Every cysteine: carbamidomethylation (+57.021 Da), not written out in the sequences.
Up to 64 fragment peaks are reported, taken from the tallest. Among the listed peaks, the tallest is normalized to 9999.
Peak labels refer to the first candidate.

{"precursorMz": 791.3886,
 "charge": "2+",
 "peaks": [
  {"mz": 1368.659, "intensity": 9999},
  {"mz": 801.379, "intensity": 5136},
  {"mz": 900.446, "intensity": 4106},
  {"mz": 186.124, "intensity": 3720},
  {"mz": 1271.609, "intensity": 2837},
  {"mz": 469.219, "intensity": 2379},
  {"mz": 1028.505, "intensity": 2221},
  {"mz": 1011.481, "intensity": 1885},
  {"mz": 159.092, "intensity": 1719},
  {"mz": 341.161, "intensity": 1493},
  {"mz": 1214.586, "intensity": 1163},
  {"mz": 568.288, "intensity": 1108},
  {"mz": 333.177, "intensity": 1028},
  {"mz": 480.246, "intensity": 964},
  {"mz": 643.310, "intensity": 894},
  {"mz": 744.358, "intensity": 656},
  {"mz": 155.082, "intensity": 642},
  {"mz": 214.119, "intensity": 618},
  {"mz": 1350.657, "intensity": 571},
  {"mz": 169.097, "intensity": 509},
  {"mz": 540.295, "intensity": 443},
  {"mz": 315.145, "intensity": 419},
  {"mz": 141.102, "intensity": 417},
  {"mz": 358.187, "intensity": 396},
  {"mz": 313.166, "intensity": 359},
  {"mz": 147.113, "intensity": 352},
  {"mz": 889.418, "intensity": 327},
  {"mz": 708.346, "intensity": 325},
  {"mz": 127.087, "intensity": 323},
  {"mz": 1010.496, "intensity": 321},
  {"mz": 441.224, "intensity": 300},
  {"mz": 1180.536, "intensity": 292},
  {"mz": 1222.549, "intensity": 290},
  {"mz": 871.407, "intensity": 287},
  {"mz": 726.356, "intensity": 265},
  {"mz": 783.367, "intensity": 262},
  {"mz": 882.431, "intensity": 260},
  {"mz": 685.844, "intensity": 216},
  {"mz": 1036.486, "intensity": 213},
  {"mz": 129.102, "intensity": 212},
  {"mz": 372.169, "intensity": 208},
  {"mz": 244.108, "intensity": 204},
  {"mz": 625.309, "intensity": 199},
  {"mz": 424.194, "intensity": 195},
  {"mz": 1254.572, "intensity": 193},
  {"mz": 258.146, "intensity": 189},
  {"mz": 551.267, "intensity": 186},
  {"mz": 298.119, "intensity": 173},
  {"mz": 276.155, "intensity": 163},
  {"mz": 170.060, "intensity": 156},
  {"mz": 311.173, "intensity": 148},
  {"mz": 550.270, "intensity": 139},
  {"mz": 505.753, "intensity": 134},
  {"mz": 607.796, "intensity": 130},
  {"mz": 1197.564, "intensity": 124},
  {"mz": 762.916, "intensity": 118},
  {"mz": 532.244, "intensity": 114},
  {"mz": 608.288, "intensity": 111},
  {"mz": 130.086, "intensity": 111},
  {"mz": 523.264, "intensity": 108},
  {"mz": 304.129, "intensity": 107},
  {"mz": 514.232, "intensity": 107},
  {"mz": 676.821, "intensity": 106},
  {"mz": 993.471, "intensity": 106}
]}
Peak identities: 147.113 (y(1) +K), 276.155 (y(2) +E), 333.177 (y(3) +G), 480.246 (y(4) +F), 643.310 (y(5) +Y), 744.358 (y(6) +T), 801.379 (y(7) +G), 900.446 (y(8) +V), 1028.505 (y(9) +Q), 1214.586 (y(10) +W), 607.796 (y(10)^2), 1271.609 (y(11) +G), 1368.659 (y(12) +P), 214.119 (b(2) +NV), 311.173 (b(3) +P), 129.102 (y(1)-H2O), 130.086 (y(1)-NH3), 258.146 (y(2)-H2O), 783.367 (y(7)-H2O), 882.431 (y(8)-H2O), 1010.496 (y(9)-H2O), 1011.481 (y(9)-NH3), 505.753 (y(9)-H2O^2), 1197.564 (y(10)-NH3), 1254.572 (y(11)-NH3), 1350.657 (y(12)-H2O), 186.124 (a(2)), 127.087 (int(PG-CO)), 155.082 (int(PG)), 244.108 (int(GW)), 315.145 (int(WQ)), 341.161 (int(PGW)), 372.169 (int(GWQ)), 469.219 (int(PGWQ)), 568.288 (int(PGWQV)), 625.309 (int(PGWQVG)), 159.092 (immonium W)
Proposed peptides: {"NVPGWQVGTYFGEK": "99%"}
PTMs: none; Theoretical neutral mass: 1580.7623 Da; Intensity explained: 88%; Cleavages seen: 12 of 13; Measured neutral mass: 1580.763 Da

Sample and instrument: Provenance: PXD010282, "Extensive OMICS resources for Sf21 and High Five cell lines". Organisms in this study: Spodoptera frugiperda and Trichoplusia ni. Experimental condition: strain: High Five; material: cells; extract: tryptic peptides, high pH reversed-phase prefractionated; method: MaxQuant Andromeda peak list, HCD FTMS. Digestion: trypsin. Peaks come from MaxQuant's processed lists, in which most multiply charged fragments are given as 1+.